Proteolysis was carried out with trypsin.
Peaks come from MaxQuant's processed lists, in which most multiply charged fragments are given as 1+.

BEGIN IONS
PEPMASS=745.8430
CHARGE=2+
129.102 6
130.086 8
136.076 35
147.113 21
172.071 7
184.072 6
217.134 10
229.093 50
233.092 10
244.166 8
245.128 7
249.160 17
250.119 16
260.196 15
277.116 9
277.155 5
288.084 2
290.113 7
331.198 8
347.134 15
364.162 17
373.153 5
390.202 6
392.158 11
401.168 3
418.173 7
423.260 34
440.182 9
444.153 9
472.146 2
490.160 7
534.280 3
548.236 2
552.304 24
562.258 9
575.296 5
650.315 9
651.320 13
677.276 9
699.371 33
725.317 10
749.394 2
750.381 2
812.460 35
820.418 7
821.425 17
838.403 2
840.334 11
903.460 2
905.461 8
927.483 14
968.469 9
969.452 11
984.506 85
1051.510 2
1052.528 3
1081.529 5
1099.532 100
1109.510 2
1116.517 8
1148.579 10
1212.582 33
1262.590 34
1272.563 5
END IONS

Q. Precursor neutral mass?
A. First m/z − 1.00728, then × 2: 1489.671 Da.

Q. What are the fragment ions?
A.
147.113: y1+ +K
260.196: y2+ +I
423.260: y3+ +Y
552.304: y4+ +E
699.371: y5+ +F
812.460: y6+ +L
927.483: y7+ +D
984.506: y8+ +G
1099.532: y9+ +N[Deamidated]
1262.590: y10+ +Y
229.093: b3+ +GGN
392.158: b4+ +Y
129.102: y1-H2O+
130.086: y1-NH3+
1081.529: y9-H2O+
490.160: b5-NH3+
364.162: a4+
172.071: int(GN)
249.160: int(YI-CO)
277.116: int(FE)
277.155: int(YI)
288.084: int(N[Deamidated]GD)
390.202: int(LFE)
401.168: int(N[Deamidated]GDL)
440.182: int(FEY)
136.076: Y immonium

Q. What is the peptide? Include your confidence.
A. GGNYN[Deamidated]GDLFEYIK
Posterior probability: 99%

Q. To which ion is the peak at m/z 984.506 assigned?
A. m/z 984.506 is labelled y8+, which refers to the last 8 residues (GDLFEYIK), charge 1+.